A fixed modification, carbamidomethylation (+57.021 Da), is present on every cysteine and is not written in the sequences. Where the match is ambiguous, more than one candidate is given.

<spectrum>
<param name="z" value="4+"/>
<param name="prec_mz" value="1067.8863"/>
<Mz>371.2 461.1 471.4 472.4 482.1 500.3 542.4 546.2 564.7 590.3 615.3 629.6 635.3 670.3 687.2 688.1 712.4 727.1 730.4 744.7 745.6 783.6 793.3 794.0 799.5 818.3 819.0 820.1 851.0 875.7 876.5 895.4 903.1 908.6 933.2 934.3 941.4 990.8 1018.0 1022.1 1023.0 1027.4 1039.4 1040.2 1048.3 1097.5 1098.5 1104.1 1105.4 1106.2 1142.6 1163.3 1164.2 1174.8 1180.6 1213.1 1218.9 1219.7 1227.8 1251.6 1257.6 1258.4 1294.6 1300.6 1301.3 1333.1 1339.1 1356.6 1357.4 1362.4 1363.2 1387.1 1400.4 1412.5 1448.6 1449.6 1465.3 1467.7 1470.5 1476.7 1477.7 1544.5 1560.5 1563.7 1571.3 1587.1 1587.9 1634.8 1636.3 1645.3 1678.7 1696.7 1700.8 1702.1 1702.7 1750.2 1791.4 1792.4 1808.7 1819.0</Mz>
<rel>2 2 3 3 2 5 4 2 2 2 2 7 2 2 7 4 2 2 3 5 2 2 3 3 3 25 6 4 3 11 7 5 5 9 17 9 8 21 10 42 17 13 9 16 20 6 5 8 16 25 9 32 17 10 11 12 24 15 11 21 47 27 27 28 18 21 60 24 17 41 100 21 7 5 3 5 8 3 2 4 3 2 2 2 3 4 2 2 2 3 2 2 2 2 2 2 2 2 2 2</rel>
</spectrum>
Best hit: none found

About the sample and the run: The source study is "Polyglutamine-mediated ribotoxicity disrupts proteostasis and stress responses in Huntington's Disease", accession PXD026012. Species in the dataset: Homo sapiens and Mus musculus. The peptides come from proteins digested with trypsin. Fragment masses are of low resolution, good to about 0.5 m/z.